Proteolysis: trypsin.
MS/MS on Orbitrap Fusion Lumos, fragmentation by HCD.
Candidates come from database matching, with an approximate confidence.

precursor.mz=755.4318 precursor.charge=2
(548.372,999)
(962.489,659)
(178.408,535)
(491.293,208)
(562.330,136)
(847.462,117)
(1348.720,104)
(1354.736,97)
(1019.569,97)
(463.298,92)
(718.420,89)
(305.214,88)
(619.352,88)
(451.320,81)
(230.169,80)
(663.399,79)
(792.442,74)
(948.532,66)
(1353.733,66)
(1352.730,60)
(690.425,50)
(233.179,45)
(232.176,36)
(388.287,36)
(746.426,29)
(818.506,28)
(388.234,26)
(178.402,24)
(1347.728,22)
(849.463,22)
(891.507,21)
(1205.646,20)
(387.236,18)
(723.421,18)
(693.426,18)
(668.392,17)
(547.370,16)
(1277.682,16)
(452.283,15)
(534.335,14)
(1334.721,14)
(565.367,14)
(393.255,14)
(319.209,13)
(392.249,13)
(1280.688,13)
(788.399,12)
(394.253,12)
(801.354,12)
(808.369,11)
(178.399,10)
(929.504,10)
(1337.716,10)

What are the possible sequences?
* [+304.2071]-WAGVEDPK[+304.2071]	secure

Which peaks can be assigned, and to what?
y1+ = 451.320; y2+ = 548.372; y3+ = 663.399; y4+ = 792.442; y5+ = 891.507; y6+ = 948.532; y7+ = 1019.569; b1+ = 491.293; b2+ = 562.330; b3+ = 619.352; b4+ = 718.420; b5+ = 847.462; b6+ = 962.489; a1+ = 463.298; a2+ = 534.335; a4+ = 690.425; precursor-H2O++ = 746.426; cleaved tag = 305.214

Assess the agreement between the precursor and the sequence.
Theoretical m/z = 755.4315, thus error = +0.4 ppm.

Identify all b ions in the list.
b1, b2, b3, b4, b5 and b6.

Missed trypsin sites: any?
There are none.